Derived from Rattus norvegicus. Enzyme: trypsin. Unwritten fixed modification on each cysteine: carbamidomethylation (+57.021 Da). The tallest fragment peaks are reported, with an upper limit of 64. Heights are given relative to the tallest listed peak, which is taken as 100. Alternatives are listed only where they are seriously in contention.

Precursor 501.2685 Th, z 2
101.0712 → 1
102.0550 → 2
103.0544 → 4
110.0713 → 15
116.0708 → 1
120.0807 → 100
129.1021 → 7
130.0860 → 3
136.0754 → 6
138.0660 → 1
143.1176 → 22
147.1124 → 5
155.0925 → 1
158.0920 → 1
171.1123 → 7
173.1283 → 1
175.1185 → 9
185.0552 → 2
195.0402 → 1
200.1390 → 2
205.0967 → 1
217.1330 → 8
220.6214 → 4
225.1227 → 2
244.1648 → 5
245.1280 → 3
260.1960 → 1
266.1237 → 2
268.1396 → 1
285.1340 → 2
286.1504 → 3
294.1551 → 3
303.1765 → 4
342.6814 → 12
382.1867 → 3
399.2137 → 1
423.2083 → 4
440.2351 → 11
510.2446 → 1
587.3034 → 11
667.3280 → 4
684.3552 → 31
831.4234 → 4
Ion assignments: 120.0807 -> imm(F) | 684.3552 -> y5 | 143.1176 -> a2 | 110.0713 -> imm(H) | 342.6814 -> y5++ | 587.3034 -> y4 | 440.2351 -> y3 | 175.1185 -> y1 | 217.1330 -> internal FP-CO | 171.1123 -> b2 | 303.1765 -> y2 | 423.2083 -> y3-NH3 | 831.4234 -> y6 | 667.3280 -> y5-NH3 | 382.1867 -> internal PFH | 286.1504 -> y2-NH3 | 294.1551 -> y4++ | 245.1280 -> internal FP | 266.1237 -> internal HQ | 285.1340 -> internal FH | 158.0920 -> y1-NH3 | 510.2446 -> internal PFHQ | 101.0712 -> imm(Q)
Possible identities:
* GLFPFHQR	high
Mods: none | Molecular formula: C48H68N14O10 | Error: -1.8 ppm | Intensity explained: 83% | Bonds covered: 6 of 7 | Measured neutral mass: 1000.522 Da | Order taken from the database: G1-L2